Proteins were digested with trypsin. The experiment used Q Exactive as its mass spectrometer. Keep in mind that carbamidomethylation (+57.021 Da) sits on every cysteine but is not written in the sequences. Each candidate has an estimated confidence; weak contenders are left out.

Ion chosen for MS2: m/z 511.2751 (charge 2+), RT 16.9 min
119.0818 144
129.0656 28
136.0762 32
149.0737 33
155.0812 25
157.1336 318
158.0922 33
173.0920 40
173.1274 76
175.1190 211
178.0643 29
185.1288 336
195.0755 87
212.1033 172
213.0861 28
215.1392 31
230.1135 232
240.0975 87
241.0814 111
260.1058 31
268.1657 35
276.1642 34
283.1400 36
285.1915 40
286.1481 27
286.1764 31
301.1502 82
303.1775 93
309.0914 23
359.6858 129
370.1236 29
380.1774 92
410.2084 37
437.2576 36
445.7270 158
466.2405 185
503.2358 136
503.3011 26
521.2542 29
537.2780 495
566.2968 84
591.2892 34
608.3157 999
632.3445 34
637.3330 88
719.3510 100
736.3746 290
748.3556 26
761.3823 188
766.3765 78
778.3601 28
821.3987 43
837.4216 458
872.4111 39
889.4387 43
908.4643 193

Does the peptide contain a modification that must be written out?
Nope.

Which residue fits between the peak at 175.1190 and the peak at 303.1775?
The interval measures 128.0585 and matches glutamine (Q), residue mass 128.0586.

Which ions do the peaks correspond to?
175.1190 [y1 +R]; 303.1775 [y2 +Q]; 466.2405 [y3 +Y]; 537.2780 [y4 +A]; 608.3157 [y5 +A]; 736.3746 [y6 +Q]; 837.4216 [y7 +T]; 908.4643 [y8 +A]; 185.1288 [b2 +LA]; 286.1764 [b3 +T]; 158.0922 [y1-NH3]; 286.1481 [y2-NH3]; 591.2892 [y5-NH3]; 719.3510 [y6-NH3]; 410.2084 [y7-H2O++]; 445.7270 [y8-H2O++]; 268.1657 [b3-H2O]; 157.1336 [a2]; 155.0812 [int. AT-H2O]; 173.0920 [int. AT]; 212.1033 [int. TQ-H2O]; 230.1135 [int. TQ]; 283.1400 [int. ATQ-H2O]; 301.1502 [int. ATQ]; 136.0762 [imm. Y]

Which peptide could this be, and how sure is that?
LATQAAYQR
Match probability: 0.99

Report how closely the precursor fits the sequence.
+0.4 ppm, based on a calculated m/z of 511.2749.

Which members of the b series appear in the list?
b2 and b3.

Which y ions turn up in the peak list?
y1, y2, y3, y4, y5, y6, y7 and y8.